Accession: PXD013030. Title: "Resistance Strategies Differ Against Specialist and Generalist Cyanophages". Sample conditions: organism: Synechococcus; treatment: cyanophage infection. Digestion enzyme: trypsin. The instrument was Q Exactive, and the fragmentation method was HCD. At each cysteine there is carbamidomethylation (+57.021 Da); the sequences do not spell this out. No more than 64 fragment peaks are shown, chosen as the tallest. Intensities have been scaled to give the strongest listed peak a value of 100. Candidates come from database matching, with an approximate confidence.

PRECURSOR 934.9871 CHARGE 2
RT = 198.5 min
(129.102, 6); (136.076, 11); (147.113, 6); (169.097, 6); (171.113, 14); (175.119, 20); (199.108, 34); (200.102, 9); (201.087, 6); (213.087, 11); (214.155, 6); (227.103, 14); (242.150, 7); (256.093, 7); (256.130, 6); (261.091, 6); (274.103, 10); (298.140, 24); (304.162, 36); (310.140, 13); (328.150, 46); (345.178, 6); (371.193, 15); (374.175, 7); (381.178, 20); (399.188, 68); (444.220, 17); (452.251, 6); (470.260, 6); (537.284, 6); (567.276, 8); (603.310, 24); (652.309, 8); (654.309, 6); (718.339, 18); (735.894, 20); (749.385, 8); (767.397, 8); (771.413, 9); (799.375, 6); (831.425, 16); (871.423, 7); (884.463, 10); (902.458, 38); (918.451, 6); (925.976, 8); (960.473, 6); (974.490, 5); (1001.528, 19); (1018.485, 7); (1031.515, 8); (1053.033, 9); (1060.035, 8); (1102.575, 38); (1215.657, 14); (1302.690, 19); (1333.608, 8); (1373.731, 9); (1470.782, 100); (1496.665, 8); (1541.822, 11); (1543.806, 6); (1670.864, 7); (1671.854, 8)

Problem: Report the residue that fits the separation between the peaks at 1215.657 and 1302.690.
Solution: The gap equals 87.033 and corresponds to serine (S), which has a residue mass of 87.032.

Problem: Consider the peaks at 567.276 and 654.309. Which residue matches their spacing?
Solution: Between the peaks lies a gap of 87.033, matching serine (S), for which the residue mass is 87.032.

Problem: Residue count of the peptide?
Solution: 18 residues long.

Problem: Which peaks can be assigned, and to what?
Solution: 169.10 = int(AP), 171.11 = a2, 175.12 = y1, 199.11 = b2, 201.09 = int(EA), 227.10 = int(PE), 256.13 = int(PAS), 298.14 = int(PEA), 304.16 = y2, 310.14 = b3-H2O, 328.15 = b3, 371.19 = a4, 381.18 = b4-H2O, 399.19 = b4, 470.26 = int(PASLT), 567.28 = b6, 603.31 = y5, 654.31 = b7, 718.34 = y6, 735.89 = y14++, 749.39 = b8-H2O, 767.40 = b8, 771.41 = y15++, 831.43 = y7, 884.46 = y17++, 902.46 = y8, 925.98 = prec-H2O++, 1001.53 = y9, 1102.58 = y10, 1215.66 = y11, 1302.69 = y12, 1373.73 = y13, 1470.78 = y14, 1541.82 = y15, 1670.86 = y16, 1671.85 = y16 isotope

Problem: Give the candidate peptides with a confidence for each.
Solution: TPEAPASLTVAIDALDER
Match confidence: confident